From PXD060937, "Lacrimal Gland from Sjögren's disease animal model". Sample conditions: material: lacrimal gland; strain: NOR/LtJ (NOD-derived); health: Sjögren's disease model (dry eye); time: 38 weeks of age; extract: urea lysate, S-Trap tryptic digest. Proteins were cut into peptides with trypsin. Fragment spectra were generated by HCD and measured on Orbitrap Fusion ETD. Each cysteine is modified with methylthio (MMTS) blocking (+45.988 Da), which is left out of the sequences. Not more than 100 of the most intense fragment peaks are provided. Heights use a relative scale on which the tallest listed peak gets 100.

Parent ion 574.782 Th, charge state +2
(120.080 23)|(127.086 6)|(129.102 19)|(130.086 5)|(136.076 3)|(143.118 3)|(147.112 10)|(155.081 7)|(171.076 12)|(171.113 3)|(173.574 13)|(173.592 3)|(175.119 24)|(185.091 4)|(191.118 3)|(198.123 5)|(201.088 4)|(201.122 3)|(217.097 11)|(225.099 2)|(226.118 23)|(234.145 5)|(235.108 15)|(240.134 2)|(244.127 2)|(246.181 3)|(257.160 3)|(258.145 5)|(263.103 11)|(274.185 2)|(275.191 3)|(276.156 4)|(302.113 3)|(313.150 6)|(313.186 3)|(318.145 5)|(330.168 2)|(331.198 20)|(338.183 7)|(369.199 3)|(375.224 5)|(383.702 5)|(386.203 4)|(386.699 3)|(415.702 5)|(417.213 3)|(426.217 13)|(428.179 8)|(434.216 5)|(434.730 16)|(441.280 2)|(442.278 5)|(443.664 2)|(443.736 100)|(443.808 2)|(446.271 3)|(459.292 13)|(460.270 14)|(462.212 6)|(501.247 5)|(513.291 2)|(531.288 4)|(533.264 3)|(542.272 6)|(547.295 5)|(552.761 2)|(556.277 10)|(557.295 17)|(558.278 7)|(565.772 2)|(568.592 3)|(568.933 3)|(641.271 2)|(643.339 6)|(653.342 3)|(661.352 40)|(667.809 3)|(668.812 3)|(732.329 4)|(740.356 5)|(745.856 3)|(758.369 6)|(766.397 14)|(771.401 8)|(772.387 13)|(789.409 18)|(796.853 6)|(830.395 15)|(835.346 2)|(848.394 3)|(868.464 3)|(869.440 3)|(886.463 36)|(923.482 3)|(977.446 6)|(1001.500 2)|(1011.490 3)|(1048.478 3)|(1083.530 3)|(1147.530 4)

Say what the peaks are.
y1 +K at 147.112, y2 +S at 234.145, y3 +P at 331.198, y4 +K at 459.292, y6 +SD at 661.352, y7 +Q at 789.409, y8 +P at 886.463, y8(2+) at 443.736, y9(2+) +D at 501.247, b2 +FD at 263.103, y1-H2O at 129.102, y1-NH3 at 130.086, y3-H2O at 313.186, y4-H2O at 441.280, y5-NH3 at 557.295, y6-H2O at 643.339, y7-H2O at 771.401, y7-NH3 at 772.387, y7-H2O(2+) at 386.203, y7-NH3(2+) at 386.699, y8-NH3 at 869.440, y8-H2O(2+) at 434.730, a2 at 235.108, precursor-H2O(2+) at 565.772, internal PS at 185.091, internal PQ-CO at 198.123, internal PQ at 226.118, internal DK at 244.127, internal PQS at 313.150, internal DPQS at 428.179, internal PQSDK at 556.277, immonium F at 120.080

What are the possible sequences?
FDPQSDKPSK (almost certain)